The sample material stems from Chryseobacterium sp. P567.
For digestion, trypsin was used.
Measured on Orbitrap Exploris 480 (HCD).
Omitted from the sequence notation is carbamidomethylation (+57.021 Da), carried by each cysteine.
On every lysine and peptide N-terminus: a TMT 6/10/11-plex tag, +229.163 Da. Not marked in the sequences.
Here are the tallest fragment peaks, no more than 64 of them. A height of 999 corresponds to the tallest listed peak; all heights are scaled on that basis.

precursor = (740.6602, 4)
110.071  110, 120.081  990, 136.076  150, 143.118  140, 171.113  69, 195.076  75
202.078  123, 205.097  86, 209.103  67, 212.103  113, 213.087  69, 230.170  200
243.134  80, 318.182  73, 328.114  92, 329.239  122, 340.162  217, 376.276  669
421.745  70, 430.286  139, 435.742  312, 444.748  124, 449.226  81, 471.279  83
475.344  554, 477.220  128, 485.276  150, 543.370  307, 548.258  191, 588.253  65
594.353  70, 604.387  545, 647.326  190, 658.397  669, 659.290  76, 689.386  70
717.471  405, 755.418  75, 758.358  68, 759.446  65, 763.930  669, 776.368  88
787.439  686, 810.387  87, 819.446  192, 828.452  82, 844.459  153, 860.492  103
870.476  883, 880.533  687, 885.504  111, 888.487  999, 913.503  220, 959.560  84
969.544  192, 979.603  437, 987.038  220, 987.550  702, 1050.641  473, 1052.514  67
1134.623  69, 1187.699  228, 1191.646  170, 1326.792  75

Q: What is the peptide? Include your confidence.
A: {"VTLDETVFGIEPNQHAVYLEVK": 0.99}

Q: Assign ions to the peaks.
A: 888.49 (b6); 120.08 (immonium F); 870.48 (b6-H2O); 987.55 (b7); 880.53 (y5); 787.44 (b5); 763.93 (y11²⁺); 376.28 (y1); 658.40 (b4); 475.34 (y2); 604.39 (y3); 1050.64 (y7); 979.60 (y6); 717.47 (y4); 543.37 (b3); 1187.70 (y8); 913.50 (y14²⁺); 987.04 (y15²⁺); 340.16 (internal PNQ); 230.17 (whole tag); 819.45 (y12-H2O²⁺); 969.54 (b7-H2O); 548.26 (internal PNQHA); 647.33 (internal PNQHAV); 1191.65 (b9); 136.08 (immonium Y); 143.12 (internal GI-CO); 430.29 (b2); 477.22 (internal PNQH); 329.24 (b1); 212.10 (internal PN); 110.07 (immonium H); 860.49 (a6); 205.10 (internal FG); 959.56 (a7); 828.45 (y12²⁺); 243.13 (internal IE); 755.42 (y11-NH3²⁺); 318.18 (internal FGI); 594.35 (y8²⁺); 171.11 (internal GI); 1134.62 (b8); 209.10 (internal HA); 759.45 (a5)